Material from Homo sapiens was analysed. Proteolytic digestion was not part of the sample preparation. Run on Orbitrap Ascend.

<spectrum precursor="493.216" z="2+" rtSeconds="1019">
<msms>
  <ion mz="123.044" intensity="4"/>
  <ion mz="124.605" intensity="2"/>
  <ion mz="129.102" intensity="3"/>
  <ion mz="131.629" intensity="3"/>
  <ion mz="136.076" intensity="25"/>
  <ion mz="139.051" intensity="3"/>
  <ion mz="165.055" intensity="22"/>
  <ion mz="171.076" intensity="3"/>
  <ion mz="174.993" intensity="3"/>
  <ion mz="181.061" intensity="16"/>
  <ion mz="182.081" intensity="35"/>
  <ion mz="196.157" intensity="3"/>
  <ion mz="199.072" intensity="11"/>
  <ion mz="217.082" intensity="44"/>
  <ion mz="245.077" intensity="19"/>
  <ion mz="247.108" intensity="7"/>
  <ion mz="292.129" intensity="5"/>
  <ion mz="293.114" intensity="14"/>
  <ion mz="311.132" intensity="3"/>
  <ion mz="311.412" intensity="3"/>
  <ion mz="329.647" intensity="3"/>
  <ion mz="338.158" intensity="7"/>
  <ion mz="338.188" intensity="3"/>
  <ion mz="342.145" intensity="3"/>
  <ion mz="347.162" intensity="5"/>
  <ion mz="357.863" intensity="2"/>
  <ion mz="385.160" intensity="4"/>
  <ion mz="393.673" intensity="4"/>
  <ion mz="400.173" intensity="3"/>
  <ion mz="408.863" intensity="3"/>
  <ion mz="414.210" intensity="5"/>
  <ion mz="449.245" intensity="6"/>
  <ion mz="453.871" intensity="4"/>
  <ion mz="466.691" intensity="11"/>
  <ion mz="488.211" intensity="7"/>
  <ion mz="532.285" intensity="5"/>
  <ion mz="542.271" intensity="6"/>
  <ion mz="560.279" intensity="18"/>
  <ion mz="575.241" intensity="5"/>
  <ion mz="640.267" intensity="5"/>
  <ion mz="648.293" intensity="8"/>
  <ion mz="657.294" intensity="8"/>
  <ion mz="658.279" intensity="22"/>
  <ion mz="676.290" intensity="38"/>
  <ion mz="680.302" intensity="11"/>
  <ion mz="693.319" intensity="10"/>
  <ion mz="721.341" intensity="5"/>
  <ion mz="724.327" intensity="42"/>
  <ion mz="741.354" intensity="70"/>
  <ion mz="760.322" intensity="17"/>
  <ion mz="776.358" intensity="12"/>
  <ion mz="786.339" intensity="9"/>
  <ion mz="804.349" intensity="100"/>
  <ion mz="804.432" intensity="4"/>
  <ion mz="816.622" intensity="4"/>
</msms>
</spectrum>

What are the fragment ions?
182.081,y1
741.354,y6
245.077,b2
488.211,b4
575.241,b5
676.290,b6
804.349,b7
292.129,y2-H2O
293.114,y2-NH3
724.327,y6-NH3
658.279,b6-H2O
329.647,b6-H2O 2+
786.339,b7-H2O
393.673,b7-H2O 2+
217.082,a2
648.293,a6
776.358,a7
136.076,Y immonium

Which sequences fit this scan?
DESRSTQY, confident

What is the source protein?
RuvB-like 2 (RUVBL2, Q9Y230), residues 435 to 442.